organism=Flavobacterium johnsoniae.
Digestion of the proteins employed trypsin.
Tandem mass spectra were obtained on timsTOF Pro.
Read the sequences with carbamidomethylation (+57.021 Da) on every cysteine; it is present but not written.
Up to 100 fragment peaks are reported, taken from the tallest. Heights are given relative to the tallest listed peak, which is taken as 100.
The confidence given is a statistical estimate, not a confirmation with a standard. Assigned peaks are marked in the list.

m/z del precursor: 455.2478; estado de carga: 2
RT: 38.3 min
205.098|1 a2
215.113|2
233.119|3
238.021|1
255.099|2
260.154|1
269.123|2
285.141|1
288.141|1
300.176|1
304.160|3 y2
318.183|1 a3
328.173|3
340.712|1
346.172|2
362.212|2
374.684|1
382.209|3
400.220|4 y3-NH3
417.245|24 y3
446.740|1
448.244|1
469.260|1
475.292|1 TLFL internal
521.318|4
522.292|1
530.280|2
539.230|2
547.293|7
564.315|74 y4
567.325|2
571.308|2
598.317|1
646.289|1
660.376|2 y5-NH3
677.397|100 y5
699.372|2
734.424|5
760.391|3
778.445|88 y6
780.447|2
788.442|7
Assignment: MTLFLER [99%]
Chemical formula: C41H68N10O11S
Backbone bonds with an ion: 5 of 6
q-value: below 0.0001